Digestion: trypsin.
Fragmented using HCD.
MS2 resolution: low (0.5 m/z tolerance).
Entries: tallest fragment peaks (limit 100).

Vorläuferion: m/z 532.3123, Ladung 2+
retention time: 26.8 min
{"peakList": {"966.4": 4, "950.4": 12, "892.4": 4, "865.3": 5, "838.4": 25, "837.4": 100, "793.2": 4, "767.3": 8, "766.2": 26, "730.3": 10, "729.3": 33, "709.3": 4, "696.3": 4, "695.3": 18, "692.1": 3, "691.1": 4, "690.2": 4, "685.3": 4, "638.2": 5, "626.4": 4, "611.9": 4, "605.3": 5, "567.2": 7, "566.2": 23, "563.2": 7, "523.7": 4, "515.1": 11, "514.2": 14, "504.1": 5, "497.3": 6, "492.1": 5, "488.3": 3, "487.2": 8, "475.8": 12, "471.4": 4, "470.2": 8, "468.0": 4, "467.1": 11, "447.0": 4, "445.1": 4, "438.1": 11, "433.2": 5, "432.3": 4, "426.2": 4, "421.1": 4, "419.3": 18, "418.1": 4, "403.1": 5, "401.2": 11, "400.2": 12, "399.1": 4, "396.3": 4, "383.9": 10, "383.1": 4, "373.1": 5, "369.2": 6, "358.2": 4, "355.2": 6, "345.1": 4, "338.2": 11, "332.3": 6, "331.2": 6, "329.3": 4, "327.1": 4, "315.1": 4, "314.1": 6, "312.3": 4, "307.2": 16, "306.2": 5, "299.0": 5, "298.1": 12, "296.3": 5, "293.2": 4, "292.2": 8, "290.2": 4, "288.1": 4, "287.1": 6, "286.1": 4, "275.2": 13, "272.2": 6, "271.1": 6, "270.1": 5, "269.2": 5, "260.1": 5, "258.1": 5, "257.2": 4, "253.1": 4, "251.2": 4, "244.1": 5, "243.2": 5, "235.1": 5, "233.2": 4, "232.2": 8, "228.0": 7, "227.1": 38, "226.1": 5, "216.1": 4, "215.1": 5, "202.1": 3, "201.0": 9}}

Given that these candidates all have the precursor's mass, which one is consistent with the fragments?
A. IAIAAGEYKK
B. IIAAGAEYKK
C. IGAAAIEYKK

Answer: B (IIAAGAEYKK). Matched b and y ions stand at 13 for A, 17 for B and 9 for C.

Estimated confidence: very strong
Identified fragments: 227.1: b2, 258.1: y2-17, 275.2: y2, 298.1: b3, 369.2: b4, 383.9: y7^2, 419.3: y8^2, 421.1: y3-17, 426.2: b5, 438.1: y3, 475.8: y9^2, 497.3: b6, 567.2: y4, 638.2: y5, 695.3: y6, 696.3: y6 13C, 766.2: y7, 767.3: y7 13C, 837.4: y8, 838.4: y8 13C, 950.4: y9